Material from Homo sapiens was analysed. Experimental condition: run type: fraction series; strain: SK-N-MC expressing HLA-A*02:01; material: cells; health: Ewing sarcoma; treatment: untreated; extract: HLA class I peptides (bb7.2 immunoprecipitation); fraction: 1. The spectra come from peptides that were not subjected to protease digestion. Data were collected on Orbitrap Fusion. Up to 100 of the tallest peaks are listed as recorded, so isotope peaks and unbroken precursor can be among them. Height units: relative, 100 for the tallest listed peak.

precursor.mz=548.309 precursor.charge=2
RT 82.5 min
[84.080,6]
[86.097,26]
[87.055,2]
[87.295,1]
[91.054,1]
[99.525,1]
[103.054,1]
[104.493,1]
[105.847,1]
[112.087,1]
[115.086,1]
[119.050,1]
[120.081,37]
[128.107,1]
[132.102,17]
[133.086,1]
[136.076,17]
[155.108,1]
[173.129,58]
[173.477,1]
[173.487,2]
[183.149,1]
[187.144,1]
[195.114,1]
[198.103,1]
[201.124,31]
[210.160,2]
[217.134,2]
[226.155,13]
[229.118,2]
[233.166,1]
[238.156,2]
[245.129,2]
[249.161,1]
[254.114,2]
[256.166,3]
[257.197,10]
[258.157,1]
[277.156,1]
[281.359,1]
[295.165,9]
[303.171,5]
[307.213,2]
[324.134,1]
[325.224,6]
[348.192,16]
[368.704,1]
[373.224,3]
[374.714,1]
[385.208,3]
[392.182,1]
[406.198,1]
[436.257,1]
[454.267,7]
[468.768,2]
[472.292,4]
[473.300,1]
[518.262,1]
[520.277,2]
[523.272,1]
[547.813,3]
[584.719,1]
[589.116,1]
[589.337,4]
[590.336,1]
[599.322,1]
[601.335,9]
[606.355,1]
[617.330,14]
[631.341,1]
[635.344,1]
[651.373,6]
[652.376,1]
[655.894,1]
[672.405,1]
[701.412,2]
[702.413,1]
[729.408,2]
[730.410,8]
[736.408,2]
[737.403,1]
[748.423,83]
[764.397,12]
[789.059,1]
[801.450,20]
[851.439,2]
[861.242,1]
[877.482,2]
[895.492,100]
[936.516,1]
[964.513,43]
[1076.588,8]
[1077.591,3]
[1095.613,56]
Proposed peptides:
- SLFPKVEYI, almost certain
Modifications: none | Theoretical neutral mass: 1094.6012 Da | Matched intensity: 84% | Backbone bonds with an ion: 7 of 8 | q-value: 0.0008 | From protein: Dipeptidyl peptidase 9 (DPP9, Q86TI2) | Neutral mass: 1094.603 Da
Fragment matches: y7 = 895.492, y6 = 748.423, a2 = 173.129, precursor = 1095.613, b8 = 964.513, immonium F = 120.081, b2 = 201.124, immonium L/I = 86.097, b7 = 801.450, immonium Y = 136.076, y1 = 132.102, b3 = 348.192, internal PKVEY = 617.330, internal PK = 226.155, y2 = 295.165, y6-H2O = 730.410, internal PKVE = 454.267, internal PKV = 325.224, y5 = 651.373, immonium K-NH3 = 84.080, internal FPKV = 472.292, internal FPK = 373.224, internal FP-CO = 217.134, internal KVEY = 520.277, y7-H2O = 877.482, internal VE = 229.118, internal FP = 245.129, y6++ = 374.714, internal VEY = 392.182, a8 = 936.516, b6 = 672.405, y4 = 523.272, y2-H2O = 277.156, y3-H2O = 406.198, y5 M+1 = 652.376, internal FPKV M+1 = 473.300